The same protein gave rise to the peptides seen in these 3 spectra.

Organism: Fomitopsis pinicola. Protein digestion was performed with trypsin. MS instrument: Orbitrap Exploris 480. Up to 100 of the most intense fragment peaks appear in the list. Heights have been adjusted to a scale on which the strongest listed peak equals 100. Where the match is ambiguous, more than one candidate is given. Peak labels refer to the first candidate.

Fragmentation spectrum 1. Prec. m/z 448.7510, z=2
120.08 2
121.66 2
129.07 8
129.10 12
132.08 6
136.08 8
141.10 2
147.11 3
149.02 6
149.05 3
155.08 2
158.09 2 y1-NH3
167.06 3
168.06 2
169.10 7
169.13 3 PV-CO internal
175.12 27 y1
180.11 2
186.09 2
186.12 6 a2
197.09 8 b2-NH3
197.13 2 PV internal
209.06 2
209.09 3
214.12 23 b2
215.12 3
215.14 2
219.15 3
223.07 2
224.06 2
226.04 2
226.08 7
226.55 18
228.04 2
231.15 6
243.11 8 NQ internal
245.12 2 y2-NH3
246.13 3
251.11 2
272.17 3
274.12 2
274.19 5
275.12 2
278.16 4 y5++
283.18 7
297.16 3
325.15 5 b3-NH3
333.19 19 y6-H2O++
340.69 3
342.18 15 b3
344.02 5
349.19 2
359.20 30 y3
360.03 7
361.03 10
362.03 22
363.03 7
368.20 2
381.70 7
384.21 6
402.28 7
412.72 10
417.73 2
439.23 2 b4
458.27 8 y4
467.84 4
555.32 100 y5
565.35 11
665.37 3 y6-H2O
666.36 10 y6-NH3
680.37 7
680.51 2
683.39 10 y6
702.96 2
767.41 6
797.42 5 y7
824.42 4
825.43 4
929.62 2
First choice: VNQPVPSR (prob. 0.99)

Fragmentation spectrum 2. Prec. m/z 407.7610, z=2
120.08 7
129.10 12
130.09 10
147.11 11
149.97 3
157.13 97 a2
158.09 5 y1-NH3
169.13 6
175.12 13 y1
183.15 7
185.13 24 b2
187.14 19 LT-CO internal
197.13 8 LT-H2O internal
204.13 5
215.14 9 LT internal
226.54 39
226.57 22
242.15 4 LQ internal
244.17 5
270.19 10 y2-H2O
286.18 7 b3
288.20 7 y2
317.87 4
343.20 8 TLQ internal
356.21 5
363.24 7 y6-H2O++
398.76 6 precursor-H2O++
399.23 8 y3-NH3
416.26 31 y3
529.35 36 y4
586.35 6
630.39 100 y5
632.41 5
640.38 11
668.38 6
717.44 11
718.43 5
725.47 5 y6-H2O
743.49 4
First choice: ALTLQIR (prob. 0.99)

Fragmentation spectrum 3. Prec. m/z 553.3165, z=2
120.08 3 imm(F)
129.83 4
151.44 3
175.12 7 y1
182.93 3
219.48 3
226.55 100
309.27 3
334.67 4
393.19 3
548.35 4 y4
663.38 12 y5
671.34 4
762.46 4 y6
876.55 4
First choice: ETLVDFLIR (prob. 0.99)

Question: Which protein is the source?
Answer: ATP citrate synthase (FOMPIDRAFT_1056543, S8DIY9, Fomitopsis schrenkii).

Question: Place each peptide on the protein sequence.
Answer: ALTLQIR (163-169), VNQPVPSR (170-177), ETLVDFLIR (194-202).

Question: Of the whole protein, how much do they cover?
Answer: 24 of 366 residues covered (7%).